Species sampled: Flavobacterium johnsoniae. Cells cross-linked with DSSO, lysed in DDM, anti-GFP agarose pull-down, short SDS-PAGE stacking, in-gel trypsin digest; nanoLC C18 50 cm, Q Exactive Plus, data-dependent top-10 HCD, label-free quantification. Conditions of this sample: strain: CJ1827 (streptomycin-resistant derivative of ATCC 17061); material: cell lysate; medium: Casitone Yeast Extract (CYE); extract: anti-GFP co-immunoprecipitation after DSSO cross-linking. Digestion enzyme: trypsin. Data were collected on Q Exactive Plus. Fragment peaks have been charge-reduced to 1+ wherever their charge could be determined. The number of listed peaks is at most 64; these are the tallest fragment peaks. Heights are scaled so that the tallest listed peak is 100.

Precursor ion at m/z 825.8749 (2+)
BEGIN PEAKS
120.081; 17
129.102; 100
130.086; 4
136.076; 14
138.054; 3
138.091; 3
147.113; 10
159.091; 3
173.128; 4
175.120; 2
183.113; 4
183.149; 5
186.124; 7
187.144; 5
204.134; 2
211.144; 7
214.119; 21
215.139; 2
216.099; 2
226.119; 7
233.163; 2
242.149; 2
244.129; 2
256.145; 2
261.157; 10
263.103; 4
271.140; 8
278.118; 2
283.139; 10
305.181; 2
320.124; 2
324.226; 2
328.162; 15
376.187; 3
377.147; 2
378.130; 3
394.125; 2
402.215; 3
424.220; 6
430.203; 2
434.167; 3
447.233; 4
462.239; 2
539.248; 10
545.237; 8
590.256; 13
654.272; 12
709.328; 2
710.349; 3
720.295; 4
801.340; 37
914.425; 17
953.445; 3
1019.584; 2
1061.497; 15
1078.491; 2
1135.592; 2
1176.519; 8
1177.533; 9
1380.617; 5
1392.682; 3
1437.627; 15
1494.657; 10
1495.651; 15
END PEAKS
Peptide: [+57.0215]-VGGGFDFIFDDYNK
Confidence: 0.90
Mods: carbamidomethylation on the N-terminus
Calculated monoisotopic mass: 1649.7362 Da
Precursor mass error: -0.6 ppm
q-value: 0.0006
Species: Flavobacterium johnsoniae
Neutral mass: 1649.735 Da
Stretches of unproven order: none
Fragment annotation: 129.10: a1 | 801.34: y6 | 214.12: b2 | 120.08: Imm-F | 914.43: y7 | 328.16: b4 | 1495.65: y13 isotope | 1061.50: y8 | 1437.63: y12 | 136.08: Imm-Y | 590.26: b6 | 654.27: y5 | 261.16: y2 | 539.25: y4 | 1494.66: y13 | 147.11: y1 | 1176.52: y9 | 271.14: b3 | 186.12: a2 | 424.22: y3 | 1380.62: y11 | 263.10: int(FD) | 130.09: y1-NH3 | 378.13: int(FDD) | 376.19: int(DFI) | 377.15: int(GGFD) | 320.12: int(GFD) | 394.13: int(DDY) | 244.13: y2-NH3